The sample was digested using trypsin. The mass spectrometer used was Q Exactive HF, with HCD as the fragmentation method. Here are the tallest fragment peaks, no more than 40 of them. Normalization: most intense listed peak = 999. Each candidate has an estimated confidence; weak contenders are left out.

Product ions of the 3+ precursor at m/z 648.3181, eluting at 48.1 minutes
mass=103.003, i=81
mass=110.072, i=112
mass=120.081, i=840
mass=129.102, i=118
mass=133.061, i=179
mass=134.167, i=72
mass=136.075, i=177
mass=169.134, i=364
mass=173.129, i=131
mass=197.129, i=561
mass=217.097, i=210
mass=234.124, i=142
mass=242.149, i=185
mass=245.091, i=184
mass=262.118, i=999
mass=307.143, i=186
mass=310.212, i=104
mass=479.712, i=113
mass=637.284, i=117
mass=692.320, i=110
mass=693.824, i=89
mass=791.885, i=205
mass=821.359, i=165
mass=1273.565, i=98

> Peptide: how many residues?
16 amino acid residues.

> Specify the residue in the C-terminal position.
Lysine, i.e. K.

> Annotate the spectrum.
262.118: b2, 120.081: F immonium, 197.129: VP internal, 169.134: VP-CO internal, 791.885: y13++, 307.143: y2, 245.091: b2-NH3, 821.359: y6, 234.124: a2, 129.102: y1-H2O, 637.284: y10++, 479.712: y7++, 110.072: H immonium, 692.320: y5, 310.212: PVI internal, 1273.565: y10, 693.824: y11++

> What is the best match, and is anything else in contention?
FNVPVITDVHEAWQC[Carbamidomethyl]K (prob. 99%)

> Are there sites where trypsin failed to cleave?
None were missed.

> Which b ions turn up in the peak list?
b2.

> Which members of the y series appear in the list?
y2, y5, y6, y7, y10, y11 and y13.